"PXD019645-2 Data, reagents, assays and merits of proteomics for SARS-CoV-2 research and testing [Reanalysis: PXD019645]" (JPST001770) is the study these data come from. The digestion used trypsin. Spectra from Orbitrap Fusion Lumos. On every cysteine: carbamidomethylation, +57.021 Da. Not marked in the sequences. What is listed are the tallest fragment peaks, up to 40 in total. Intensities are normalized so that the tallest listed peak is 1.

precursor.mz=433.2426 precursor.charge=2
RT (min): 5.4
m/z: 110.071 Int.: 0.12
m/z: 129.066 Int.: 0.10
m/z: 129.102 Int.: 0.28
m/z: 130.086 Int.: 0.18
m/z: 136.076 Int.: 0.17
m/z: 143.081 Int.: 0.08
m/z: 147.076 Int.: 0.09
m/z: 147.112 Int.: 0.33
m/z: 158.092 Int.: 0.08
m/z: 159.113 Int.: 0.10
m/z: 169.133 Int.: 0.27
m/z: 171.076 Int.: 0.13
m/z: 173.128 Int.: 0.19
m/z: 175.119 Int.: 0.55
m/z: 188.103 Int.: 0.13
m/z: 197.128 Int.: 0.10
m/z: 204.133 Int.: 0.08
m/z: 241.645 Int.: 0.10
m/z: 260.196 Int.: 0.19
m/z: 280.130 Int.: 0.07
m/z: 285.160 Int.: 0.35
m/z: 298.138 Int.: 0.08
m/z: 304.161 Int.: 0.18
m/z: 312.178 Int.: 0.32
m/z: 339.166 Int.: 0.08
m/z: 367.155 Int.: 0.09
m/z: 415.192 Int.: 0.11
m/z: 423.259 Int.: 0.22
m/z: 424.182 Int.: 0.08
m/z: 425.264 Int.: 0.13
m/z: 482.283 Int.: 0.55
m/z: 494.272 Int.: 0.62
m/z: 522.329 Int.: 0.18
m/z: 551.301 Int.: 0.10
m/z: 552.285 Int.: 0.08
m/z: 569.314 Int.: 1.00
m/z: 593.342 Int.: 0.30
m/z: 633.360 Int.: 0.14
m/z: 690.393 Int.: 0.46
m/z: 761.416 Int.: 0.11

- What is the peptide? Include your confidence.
  NTQVYLK, 98%

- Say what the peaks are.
  y_1-H2O 129.10
y_1-NH3 130.09
immonium Y 136.08
y_1 147.11
a_2 188.10
y_2 260.20
y_3 423.26
y_4 522.33
y_5-NH3 633.36

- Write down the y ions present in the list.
  y1, y2, y3 and y4.

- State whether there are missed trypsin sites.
  None present.

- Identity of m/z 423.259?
  At m/z 423.259: y_3, corresponding to the last 3 residues (YLK), charge 1+.

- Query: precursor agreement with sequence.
  The error is +0.1 ppm, given a calculated m/z of 433.2425.